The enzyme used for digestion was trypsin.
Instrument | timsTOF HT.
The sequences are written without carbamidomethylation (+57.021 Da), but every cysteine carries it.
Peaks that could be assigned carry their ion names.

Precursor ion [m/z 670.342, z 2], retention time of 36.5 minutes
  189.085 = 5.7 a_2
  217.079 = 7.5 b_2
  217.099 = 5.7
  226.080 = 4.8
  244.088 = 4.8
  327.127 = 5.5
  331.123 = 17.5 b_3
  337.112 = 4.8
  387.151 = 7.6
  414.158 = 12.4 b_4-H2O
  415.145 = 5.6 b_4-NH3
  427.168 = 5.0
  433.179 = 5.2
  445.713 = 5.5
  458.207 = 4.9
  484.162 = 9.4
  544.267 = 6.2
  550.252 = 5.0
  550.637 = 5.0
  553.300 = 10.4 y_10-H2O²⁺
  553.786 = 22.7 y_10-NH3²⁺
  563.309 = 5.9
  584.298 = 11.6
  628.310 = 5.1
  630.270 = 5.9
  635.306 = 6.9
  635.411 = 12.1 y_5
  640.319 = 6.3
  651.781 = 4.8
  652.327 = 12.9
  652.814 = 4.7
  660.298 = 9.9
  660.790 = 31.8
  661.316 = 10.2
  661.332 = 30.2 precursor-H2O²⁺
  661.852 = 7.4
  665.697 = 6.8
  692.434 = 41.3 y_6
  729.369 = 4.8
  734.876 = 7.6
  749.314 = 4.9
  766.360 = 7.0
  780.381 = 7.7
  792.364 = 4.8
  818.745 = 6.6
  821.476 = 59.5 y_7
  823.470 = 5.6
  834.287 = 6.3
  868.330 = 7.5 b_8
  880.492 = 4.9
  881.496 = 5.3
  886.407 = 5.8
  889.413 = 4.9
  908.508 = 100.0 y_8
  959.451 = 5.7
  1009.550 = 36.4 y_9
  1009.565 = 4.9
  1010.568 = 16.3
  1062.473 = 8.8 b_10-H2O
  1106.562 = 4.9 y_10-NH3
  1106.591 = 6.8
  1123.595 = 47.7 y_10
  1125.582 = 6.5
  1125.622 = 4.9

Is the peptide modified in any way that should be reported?
No, none.

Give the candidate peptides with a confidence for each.
SENTSEGYLVIK [99%]

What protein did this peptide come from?
Glutamyl-tRNA(Gln) amidotransferase subunit D (gatD, A0ABY6HUC2), residues 50 to 61.